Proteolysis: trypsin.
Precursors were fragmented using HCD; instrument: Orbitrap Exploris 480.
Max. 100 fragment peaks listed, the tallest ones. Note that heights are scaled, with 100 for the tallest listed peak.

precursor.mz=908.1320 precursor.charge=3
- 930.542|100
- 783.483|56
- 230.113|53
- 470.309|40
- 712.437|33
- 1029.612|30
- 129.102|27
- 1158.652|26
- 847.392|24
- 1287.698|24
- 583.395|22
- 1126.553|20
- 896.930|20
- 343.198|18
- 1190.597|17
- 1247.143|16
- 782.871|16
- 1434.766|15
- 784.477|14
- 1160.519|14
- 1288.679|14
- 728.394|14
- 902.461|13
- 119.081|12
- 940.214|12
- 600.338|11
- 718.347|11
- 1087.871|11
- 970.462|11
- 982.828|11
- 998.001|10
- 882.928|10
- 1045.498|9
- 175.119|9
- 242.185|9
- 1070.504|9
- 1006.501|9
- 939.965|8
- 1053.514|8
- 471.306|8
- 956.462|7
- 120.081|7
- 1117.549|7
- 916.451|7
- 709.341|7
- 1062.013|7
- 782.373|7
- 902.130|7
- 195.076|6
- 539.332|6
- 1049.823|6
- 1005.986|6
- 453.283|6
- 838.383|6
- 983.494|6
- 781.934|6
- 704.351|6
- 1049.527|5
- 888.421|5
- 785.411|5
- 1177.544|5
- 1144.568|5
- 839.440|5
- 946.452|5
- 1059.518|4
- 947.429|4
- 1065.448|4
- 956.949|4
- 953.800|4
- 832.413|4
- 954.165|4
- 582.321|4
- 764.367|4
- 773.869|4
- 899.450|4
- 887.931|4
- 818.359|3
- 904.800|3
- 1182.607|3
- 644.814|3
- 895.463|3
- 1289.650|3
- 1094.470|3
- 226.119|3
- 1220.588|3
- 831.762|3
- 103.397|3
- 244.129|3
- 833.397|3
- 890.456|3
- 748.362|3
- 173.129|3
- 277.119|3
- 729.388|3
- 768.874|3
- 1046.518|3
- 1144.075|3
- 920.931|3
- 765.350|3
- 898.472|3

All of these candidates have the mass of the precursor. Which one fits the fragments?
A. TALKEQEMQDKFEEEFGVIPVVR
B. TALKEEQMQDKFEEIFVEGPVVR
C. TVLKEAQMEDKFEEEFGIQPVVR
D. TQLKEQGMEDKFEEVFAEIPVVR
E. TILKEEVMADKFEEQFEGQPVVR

Candidate D. Ion types: b and y; matched: 5 for A, 3 for B, 2 for C, 31 for D and 3 for E.

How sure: 0.99
Ions assigned: 175.119 y1 | 470.309 y4 | 583.395 y5 | 712.437 y6 | 930.542 y8 | 1029.612 y9 | 1158.652 y10 | 1287.698 y11 | 1434.766 y12 | 781.934 y13^2 | 839.440 y14^2 | 998.001 y17^2 | 1126.553 y19^2 | 1190.597 y20^2 | 1247.143 y21^2 | 831.762 y21^3 | 230.113 b2 | 343.198 b3 | 600.338 b5 | 728.394 b6 | 785.411 b7 | 916.451 b8 | 1045.498 b9 | 1160.519 b10 | 644.814 b11^2 | 718.347 b12^2 | 782.871 b13^2 | 847.392 b14^2 | 896.930 b15^2 | 970.462 b16^2 | 1005.986 b17^2 | 1070.504 b18^2 | 895.463 y15-NH3^2 | 1053.514 y18-NH3^2 | 1117.549 y19-H2O^2 | 453.283 b4-H2O | 582.321 b5-H2O | 709.341 b12-H2O^2 | 773.869 b13-H2O^2 | 838.383 b14-H2O^2 | 887.931 b15-H2O^2 | 888.421 b15-NH3^2 | 902.130 precursor-H2O^3 | 902.461 precursor-NH3^3 | 242.185 int(LK) | 244.129 int(DK) | 277.119 int(FE) | 120.081 immonium F